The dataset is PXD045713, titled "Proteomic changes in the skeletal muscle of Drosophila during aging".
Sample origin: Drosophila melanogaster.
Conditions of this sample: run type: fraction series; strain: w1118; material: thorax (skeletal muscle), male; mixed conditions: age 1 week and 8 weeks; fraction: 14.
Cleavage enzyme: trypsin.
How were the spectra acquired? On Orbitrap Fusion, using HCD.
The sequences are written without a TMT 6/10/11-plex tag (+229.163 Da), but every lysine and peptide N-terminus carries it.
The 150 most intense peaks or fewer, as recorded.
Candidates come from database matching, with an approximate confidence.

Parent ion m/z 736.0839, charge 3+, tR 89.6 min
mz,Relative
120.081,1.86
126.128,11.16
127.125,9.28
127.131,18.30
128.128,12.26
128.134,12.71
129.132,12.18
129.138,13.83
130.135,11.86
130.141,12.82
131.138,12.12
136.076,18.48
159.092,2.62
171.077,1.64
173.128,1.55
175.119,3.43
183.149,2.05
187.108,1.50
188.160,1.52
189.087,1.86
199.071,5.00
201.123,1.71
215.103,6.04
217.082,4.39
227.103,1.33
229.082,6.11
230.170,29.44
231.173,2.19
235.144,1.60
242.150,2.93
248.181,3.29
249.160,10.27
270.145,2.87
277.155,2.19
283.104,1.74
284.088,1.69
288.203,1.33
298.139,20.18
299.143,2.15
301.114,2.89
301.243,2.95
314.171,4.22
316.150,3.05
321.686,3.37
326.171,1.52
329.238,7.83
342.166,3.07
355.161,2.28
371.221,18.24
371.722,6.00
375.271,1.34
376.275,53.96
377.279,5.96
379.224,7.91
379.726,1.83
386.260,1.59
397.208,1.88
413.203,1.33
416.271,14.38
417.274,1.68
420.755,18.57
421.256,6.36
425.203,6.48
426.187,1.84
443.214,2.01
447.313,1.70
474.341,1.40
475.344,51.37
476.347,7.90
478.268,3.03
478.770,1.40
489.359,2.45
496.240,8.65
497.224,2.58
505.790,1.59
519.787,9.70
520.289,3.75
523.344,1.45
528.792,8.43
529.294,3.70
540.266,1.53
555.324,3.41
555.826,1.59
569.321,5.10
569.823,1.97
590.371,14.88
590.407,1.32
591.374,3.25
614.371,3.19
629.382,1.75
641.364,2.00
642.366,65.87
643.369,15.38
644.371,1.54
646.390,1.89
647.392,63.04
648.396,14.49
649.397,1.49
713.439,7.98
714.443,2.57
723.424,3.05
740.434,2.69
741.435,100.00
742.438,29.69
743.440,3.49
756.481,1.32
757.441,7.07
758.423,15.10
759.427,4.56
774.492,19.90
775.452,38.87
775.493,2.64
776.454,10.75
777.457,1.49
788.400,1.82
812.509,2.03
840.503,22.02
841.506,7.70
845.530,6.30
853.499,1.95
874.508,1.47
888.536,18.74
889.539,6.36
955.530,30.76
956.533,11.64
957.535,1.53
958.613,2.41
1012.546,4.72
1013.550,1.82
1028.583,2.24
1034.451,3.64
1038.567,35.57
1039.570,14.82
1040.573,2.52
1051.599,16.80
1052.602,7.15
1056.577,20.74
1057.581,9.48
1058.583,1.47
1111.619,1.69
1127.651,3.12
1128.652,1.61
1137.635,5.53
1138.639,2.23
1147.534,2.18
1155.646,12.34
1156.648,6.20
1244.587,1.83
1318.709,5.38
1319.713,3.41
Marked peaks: 376.275 y1 +K | 475.344 y2 +V | 590.371 y3 +D | 647.392 y4 +G | 775.452 y5 +Q | 888.536 y6 +I | 1051.599 y7 +Y | 329.238 b1 +V | 416.271 b2 +S | 642.366 b4 +PE | 741.435 b5 +V | 840.503 b6 +V | 955.530 b7 +D | 1056.577 b8 +T | 1155.646 b9 +V | 1318.709 b10 +Y | 629.382 y4-H2O | 757.441 y5-H2O | 758.423 y5-NH3 | 379.224 y5-H2O(2+) | 723.424 b5-H2O | 1038.567 b8-H2O | 1137.635 b9-H2O | 301.243 a1 | 614.371 a4 | 713.439 a5 | 812.509 a6 | 1028.583 a8 | 1127.651 a9 | 173.128 int. TV-CO | 187.108 int. VD-CO | 189.087 int. DT-CO | 199.071 int. DT-H2O | 201.123 int. TV | 215.103 int. VD | 217.082 int. DT | 227.103 int. PE | 242.150 int. IQ | 249.160 int. YI-CO | 277.155 int. YI | 298.139 int. VDT-H2O | 301.114 int. QGD | 314.171 int. VVD | 316.150 int. VDT | 326.171 int. PEV | 413.203 int. SPEV | 443.214 int. EVVD | 540.266 int. PEVVD | 136.076 imm Y | 230.170 cleaved tag | 126.128 tag reporter | 127.125 tag reporter | 127.131 tag reporter | 128.128 tag reporter | 128.134 tag reporter | 129.132 tag reporter | 129.138 tag reporter | 130.135 tag reporter | 130.141 tag reporter | 131.138 tag reporter | 231.173 cleaved tag 13C | 299.143 int. VDT-H2O 13C | 377.279 y1 13C | 379.726 y5-H2O(2+) 13C | 417.274 b2 13C | 476.347 y2 13C | 591.374 y3 13C | 643.369 b4 13C | 644.371 b4 13C2 | 648.396 y4 13C | 649.397 y4 13C2 | 714.443 a5 13C | 742.438 b5 13C | 743.440 b5 13C2 | 759.427 y5-NH3 13C | 776.454 y5 13C | 777.457 y5 13C2 | 841.506 b6 13C | 889.539 y6 13C | 956.533 b7 13C | 957.535 b7 13C2 | 1039.570 b8-H2O 13C | 1040.573 b8-H2O 13C2 | 1052.602 y7 13C | 1057.581 b8 13C | 1058.583 b8 13C2 | 1128.652 a9 13C | 1138.639 b9-H2O 13C | 1156.648 b9 13C | 1319.713 b10 13C
Peptide candidates: {"VSPEVVDTVYIQGDVK": "99%"}
Modifications: only the fixed ones
Elemental formula: C94[13C]8H166N20[15N]2O31
Monoisotopic mass: 2205.2298 Da
Precursor mass error: +0.0 ppm
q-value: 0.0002
Neutral mass: 2205.230 Da
Residues the ladder does not order: P3-E4